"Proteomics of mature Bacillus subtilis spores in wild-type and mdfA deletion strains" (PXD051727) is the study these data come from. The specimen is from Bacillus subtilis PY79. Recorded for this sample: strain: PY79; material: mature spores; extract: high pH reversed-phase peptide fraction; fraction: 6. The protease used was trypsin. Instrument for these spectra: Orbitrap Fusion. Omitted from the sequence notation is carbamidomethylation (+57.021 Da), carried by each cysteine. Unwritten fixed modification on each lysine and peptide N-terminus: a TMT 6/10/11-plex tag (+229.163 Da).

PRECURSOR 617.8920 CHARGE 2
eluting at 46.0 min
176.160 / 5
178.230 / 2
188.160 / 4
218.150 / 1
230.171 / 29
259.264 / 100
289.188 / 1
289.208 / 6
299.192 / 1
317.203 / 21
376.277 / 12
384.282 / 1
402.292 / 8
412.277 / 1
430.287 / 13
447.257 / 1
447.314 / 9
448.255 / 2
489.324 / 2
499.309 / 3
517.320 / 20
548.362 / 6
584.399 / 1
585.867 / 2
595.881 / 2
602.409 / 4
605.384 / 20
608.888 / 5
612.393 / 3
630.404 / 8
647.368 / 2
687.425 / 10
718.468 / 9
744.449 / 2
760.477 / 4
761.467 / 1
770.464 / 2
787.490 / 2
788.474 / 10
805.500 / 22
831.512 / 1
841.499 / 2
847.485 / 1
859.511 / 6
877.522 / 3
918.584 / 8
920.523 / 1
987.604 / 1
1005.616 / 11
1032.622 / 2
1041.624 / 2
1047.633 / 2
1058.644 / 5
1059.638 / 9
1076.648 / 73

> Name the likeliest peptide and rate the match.
SISLGTAK, high, 99%

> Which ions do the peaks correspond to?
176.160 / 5 [unassigned]
178.230 / 2 [unassigned]
188.160 / 4 [unassigned]
218.150 / 1 [unassigned]
230.171 / 29 [intact tag]
259.264 / 100 [unassigned]
289.188 / 1 [unassigned]
289.208 / 6 [a1]
299.192 / 1 [unassigned]
317.203 / 21 [b1]
376.277 / 12 [y1]
384.282 / 1 [unassigned]
402.292 / 8 [a2]
412.277 / 1 [b2-H2O]
430.287 / 13 [b2]
447.257 / 1 [unassigned]
447.314 / 9 [y2]
448.255 / 2 [unassigned]
489.324 / 2 [a3]
499.309 / 3 [b3-H2O]
517.320 / 20 [b3]
548.362 / 6 [y3]
584.399 / 1 [unassigned]
585.867 / 2 [unassigned]
595.881 / 2 [unassigned]
602.409 / 4 [a4]
605.384 / 20 [y4]
608.888 / 5 [parent-H2O++]
612.393 / 3 [b4-H2O]
630.404 / 8 [b4]
647.368 / 2 [unassigned]
687.425 / 10 [b5]
718.468 / 9 [y5]
744.449 / 2 [unassigned]
760.477 / 4 [a6]
761.467 / 1 [unassigned]
770.464 / 2 [b6-H2O]
787.490 / 2 [y6-H2O]
788.474 / 10 [b6]
805.500 / 22 [y6]
831.512 / 1 [a7]
841.499 / 2 [b7-H2O]
847.485 / 1 [unassigned]
859.511 / 6 [b7]
877.522 / 3 [unassigned]
918.584 / 8 [y7]
920.523 / 1 [unassigned]
987.604 / 1 [unassigned]
1005.616 / 11 [unassigned]
1032.622 / 2 [unassigned]
1041.624 / 2 [unassigned]
1047.633 / 2 [unassigned]
1058.644 / 5 [unassigned]
1059.638 / 9 [unassigned]
1076.648 / 73 [unassigned]

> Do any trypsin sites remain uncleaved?
Missed sites: 0.

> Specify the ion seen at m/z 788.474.
The ion observed at m/z 788.474 is b6. It represents the first 6 residues (SISLGT), charge 1+.